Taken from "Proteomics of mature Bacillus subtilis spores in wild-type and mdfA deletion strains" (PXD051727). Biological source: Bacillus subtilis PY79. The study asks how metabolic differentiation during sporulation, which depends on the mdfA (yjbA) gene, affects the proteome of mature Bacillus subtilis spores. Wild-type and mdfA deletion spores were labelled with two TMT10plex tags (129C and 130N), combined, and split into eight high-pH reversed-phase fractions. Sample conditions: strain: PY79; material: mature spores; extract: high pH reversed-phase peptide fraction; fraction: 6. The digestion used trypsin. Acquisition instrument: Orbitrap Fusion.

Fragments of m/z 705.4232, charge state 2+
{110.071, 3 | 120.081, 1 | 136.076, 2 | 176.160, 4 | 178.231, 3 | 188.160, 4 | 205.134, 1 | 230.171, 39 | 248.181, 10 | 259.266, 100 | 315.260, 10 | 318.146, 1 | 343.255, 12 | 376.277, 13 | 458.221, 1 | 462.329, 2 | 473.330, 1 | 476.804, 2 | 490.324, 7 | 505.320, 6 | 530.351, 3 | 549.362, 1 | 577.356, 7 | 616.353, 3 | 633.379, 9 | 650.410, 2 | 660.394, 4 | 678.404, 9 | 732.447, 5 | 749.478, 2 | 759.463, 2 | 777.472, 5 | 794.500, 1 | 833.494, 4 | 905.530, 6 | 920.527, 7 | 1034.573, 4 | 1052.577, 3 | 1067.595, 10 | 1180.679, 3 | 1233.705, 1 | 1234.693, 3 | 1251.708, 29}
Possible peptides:
#1 (+229.16)-LFSTVQEK(+229.16): 99%
PTMs: a TMT 6/10/11-plex tag on the N-terminus and a TMT 6/10/11-plex tag on K8; Elemental formula: C59[13C]8H110N12[15N]2O18; Share of listed intensity explained: 49%; Source protein: Phosphate acetyltransferase (pta, P39646); Protein's organism: Bacillus subtilis; Observed mass: 1408.832 Da; Peptide ends: one end was not made by the enzyme
Fragment ions: 120.081 is Imm-F; 230.171 is intact tag; 315.260 is a1; 343.255 is b1; 376.277 is y1; 462.329 is a2; 490.324 is b2; 505.320 is y2; 549.362 is a3; 577.356 is b3; 616.353 is y3-NH3; 633.379 is y3; 650.410 is a4; 660.394 is b4-H2O; 678.404 is b4; 732.447 is y4; 749.478 is a5; 759.463 is b5-H2O; 777.472 is b5; 833.494 is y5; 905.530 is b6; 920.527 is y6; 1034.573 is b7; 1067.595 is y7